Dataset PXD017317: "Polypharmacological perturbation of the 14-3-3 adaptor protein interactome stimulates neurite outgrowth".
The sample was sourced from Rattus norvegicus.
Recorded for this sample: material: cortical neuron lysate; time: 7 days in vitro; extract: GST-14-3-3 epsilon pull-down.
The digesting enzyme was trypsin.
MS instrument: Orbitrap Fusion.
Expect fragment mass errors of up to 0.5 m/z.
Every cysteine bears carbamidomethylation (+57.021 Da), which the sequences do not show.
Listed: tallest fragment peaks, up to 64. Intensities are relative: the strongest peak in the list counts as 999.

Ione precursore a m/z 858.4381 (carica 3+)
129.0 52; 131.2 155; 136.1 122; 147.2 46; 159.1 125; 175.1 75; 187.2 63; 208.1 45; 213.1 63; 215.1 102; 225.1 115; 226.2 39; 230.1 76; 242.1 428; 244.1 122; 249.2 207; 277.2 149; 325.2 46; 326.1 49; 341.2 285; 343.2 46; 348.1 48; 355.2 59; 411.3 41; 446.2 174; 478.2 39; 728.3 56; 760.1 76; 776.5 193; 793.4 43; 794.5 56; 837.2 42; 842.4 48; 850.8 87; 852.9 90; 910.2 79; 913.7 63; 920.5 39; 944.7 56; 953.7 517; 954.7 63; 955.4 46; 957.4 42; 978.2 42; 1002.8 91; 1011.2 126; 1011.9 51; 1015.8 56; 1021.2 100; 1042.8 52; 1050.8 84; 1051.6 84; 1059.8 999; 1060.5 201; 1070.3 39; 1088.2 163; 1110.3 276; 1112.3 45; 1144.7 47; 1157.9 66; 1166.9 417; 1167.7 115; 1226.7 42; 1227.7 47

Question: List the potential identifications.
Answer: LQITPDSNGEQFSALIQREPSSR
P(correct): 0.99

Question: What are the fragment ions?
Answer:
ion	m/z
y1+	175.1
b2-NH3+	225.1
b2+	242.1
y2-H2O+	244.1
b5++	277.2
b3+	355.2
y4+	446.2
y13++	760.1
y7-NH3+	842.4
y16++	910.2
y17++	953.7
y18++	1011.2
y19-H2O++ or y19-NH3++	1050.8
y19++	1059.8
y20++	1110.3
y21++	1166.9